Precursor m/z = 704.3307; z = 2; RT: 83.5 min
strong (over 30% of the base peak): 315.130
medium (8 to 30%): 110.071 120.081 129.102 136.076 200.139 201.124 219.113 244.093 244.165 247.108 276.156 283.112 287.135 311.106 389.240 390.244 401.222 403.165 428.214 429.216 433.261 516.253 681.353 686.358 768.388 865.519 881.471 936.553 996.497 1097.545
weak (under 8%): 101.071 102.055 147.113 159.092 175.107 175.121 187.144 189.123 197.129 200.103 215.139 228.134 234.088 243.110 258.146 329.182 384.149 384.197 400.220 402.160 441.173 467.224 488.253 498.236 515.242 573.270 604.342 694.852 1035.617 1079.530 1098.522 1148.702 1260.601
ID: M(ox)YTDLSTIYER
Confidence: firm, 99%
PTMs: oxidation on M1; Elemental formula: C61H94N14O22S; Monoisotopic mass: 1406.6388 Da; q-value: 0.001; Species: Candida albicans; Measured neutral mass: 1406.647 Da; Peptide ends: one end was not made by the enzyme
Fragment ions:
mz,ion
175.121,y1
467.224,y3
681.353,y5
768.388,y6
881.471,y7
996.497,y8
1097.545,y9
1260.601,y10
311.106,b2
287.135,y2-NH3
1079.530,y9-H2O
247.108,b2-CH4SO
283.112,a2
102.055,imm E
136.076,imm Y

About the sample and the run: Digest: trypsin. Ion dissociation was performed by HCD.